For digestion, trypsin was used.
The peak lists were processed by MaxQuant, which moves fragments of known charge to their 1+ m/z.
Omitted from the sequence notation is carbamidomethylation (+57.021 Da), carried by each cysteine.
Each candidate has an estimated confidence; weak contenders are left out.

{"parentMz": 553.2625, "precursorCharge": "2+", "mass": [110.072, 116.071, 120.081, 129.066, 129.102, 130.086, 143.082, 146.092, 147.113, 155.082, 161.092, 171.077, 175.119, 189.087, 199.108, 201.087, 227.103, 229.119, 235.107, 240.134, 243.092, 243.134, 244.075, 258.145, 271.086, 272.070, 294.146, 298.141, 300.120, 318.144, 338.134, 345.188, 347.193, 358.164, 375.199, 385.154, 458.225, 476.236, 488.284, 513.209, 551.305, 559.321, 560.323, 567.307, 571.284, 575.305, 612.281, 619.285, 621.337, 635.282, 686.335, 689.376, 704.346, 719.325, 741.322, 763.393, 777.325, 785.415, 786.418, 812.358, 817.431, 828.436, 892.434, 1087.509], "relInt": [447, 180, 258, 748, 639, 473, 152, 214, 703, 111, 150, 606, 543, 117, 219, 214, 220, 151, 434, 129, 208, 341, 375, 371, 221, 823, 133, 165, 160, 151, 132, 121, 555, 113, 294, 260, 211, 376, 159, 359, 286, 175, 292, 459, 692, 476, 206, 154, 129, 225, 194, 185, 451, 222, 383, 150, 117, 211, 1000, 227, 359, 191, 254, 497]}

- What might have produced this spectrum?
  QCLEVEAEK
Conf.: 99%

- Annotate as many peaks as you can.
  129.102: y1-H2O
130.086: y1-NH3
147.113: y1
258.145: y2-H2O
271.086: b2-H2O
272.070: b2-NH3
347.193: y3
358.164: int EVE
385.154: b3-NH3
458.225: y4-H2O
476.236: y4
513.209: b4-H2O
575.305: y5
612.281: b5-H2O
686.335: y6-H2O
704.346: y6
741.322: b6-H2O
812.358: b7-H2O
817.431: y7